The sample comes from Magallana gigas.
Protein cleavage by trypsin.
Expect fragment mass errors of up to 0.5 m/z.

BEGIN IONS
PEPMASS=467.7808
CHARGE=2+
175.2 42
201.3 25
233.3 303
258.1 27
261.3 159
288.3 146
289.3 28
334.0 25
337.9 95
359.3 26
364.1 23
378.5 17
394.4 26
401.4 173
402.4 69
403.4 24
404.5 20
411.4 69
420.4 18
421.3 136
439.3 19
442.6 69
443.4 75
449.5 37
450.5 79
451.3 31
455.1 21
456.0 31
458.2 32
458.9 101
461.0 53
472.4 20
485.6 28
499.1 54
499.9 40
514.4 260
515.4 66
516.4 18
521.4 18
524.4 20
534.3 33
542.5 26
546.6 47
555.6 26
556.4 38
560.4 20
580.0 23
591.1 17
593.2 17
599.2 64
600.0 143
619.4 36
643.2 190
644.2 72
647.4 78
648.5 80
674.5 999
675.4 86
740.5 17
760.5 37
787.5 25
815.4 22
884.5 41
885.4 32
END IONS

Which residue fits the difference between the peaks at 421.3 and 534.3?
The match is leucine or isoleucine (L/I): gap 113.0, residue mass 113.1.

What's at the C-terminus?
R (arginine).

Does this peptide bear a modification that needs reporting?
Yes; carbamidomethylation on C3.

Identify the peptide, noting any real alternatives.
1. FLC[+57.0215]LLLR, 99%

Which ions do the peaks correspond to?
175.2 y1, 288.3 y2, 401.4 y3, 514.4 y4, 674.5 y5, 337.9 y5²⁺, 787.5 y6, 261.3 b2, 421.3 b3, 534.3 b4, 647.4 b5, 760.5 b6, 233.3 a2, 619.4 a5, 458.9 parent-H2O²⁺, 515.4 y4 M+1, 675.4 y5 M+1

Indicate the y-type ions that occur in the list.
y1, y2, y3, y4, y5 and y6.

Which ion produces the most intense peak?
That peak, m/z 674.5, is y5: the last 5 residues (CLLLR), charge 1+.

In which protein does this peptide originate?
Fringe glycosyltransferase (CGI_10008490, K1Q8D4), residues 660 to 666; it is shared, with other genes numbering 4.

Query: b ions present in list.
b2, b3, b4, b5 and b6.